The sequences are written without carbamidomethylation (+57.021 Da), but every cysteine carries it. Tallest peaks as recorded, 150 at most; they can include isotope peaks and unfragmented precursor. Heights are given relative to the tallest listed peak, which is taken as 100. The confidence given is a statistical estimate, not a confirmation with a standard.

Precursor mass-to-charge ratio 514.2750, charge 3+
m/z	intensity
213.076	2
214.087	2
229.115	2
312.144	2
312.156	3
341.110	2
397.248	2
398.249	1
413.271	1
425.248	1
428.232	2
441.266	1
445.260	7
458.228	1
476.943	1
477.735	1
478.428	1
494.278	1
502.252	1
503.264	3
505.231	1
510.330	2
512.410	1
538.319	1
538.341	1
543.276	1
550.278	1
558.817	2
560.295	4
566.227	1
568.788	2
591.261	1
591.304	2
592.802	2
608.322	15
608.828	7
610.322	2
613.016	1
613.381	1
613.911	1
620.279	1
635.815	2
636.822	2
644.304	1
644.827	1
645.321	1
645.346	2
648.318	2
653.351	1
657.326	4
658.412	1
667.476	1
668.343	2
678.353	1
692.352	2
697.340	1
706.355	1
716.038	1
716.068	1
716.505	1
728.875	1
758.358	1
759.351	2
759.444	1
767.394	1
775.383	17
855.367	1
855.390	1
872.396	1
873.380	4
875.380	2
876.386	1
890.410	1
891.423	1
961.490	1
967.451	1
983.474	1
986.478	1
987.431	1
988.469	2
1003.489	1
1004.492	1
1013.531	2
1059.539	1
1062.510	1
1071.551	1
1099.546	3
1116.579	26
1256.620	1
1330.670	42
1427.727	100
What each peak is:
m/z 445.260: y3
m/z 560.295: y4
m/z 775.383: y6
m/z 890.410: y7
m/z 1003.489: y8
m/z 502.252: y8^2+
m/z 1116.579: y9
m/z 608.322: y10^2+
m/z 1330.670: y11
m/z 1427.727: y12
m/z 538.319: b5
m/z 428.232: y3-NH3
m/z 644.304: y5-NH3
m/z 758.358: y6-NH3
m/z 872.396: y7-H2O
m/z 873.380: y7-NH3
m/z 986.478: y8-NH3
m/z 1099.546: y9-NH3
m/z 550.278: y9-NH3^2+
m/z 657.326: y11-NH3^2+
m/z 510.330: a5
m/z 312.156: internal PDV
m/z 653.351: internal PDVLLD
m/z 608.828: y10^2+ iso1
m/z 1004.492: y8 iso1
First choice: IPDVLLDNTDRNR (prob. 99%)
Molecular formula: C64H109N21O23
Monoisotopic mass: 1539.8005 Da
Error: +1.7 ppm
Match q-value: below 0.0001
Stretches of unproven order: N8-T9, R11-R13

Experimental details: The origin of the sample is Flavobacterium johnsoniae. Sample details: medium: CYE medium. For digestion, trypsin was used. Mass spectrometer: timsTOF Pro.